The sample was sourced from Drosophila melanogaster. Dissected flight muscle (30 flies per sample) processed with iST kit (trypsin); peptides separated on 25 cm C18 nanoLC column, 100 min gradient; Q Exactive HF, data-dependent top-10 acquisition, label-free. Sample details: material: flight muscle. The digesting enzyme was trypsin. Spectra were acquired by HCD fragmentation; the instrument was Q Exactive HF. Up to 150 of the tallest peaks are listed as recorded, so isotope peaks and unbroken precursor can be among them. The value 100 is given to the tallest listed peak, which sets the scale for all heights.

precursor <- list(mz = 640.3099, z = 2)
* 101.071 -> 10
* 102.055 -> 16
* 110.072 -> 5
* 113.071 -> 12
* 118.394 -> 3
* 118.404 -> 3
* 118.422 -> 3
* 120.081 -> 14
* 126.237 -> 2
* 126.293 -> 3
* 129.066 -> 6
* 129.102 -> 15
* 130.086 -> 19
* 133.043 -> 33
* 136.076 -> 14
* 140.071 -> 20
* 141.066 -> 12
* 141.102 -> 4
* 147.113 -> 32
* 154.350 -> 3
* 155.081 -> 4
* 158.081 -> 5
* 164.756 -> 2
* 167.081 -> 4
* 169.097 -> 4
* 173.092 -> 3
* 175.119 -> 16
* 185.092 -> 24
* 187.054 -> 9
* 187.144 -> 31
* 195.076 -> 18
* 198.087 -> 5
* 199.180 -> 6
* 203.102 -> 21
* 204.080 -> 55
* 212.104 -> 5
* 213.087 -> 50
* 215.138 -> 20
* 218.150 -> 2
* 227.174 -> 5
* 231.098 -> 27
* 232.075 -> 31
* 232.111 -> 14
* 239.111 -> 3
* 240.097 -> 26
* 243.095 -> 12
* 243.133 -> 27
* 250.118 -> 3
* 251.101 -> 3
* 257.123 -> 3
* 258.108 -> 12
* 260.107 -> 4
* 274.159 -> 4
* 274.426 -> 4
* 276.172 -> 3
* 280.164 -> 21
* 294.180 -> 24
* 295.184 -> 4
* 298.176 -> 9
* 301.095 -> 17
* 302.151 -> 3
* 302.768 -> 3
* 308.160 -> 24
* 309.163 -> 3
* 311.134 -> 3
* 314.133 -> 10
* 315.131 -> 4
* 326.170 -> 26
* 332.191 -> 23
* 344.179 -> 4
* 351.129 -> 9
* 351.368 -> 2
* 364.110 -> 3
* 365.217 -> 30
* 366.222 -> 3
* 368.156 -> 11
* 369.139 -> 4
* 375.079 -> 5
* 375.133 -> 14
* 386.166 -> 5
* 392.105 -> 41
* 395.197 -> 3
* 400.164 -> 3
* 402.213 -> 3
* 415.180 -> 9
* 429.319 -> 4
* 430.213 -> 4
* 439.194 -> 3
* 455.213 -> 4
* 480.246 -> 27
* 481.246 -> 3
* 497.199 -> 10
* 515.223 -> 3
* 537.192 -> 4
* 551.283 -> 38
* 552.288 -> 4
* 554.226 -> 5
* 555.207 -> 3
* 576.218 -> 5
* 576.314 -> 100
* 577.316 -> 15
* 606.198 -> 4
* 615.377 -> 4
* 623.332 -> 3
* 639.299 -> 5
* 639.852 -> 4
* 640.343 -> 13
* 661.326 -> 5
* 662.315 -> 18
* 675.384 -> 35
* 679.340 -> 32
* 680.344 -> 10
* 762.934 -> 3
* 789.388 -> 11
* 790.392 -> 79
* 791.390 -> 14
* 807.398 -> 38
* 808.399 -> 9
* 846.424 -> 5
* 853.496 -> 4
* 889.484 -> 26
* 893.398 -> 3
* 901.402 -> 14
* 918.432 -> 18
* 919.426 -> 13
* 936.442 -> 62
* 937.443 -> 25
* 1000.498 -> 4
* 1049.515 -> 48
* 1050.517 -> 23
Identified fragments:
936.442,y8
213.087,b2-H2O
1049.515,y9
807.398,y7
551.283,y5
679.340,y6
147.113,y1
365.217,y3
480.246,y4
231.098,b2
326.170,b3-H2O
937.443,y8 13C
294.180,y2
1050.517,y9 13C
203.102,a2
130.086,y1-NH3
662.315,y6-NH3
918.432,y8-H2O
102.055,a1
129.102,y1-H2O
120.081,Imm-F
258.108,internal-ADA
789.388,y7-H2O
368.156,internal-EQQ-H2O
101.071,Imm-Q
680.344,y6 13C
808.399,y7 13C
386.166,internal-EQQ
661.326,y6-H2O
455.213,b4-H2O
295.184,y2 13C
315.131,internal-QAD
344.179,b3
552.288,y5 13C
481.246,y4 13C
276.172,y2-H2O
395.197,y7-H2O++
366.222,y3 13C
Candidates: {"ETIEQQADAFK": "99%"}
Chemical formula: C55H86N14O21; Precursor error: -3.1 ppm; Explained intensity: 40%; Bonds covered: 9 of 10; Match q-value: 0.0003; Order taken from the database: E1-T2
Probably co-isolated: C[Carbamidomethyl]AC[Carbamidomethyl]VDVPFGGAK, 2+, precursor 640.79. Ions: y2 218.150, b2 232.075, y4 332.191, b3 392.105, y6 576.314, b5 606.198, y7 675.384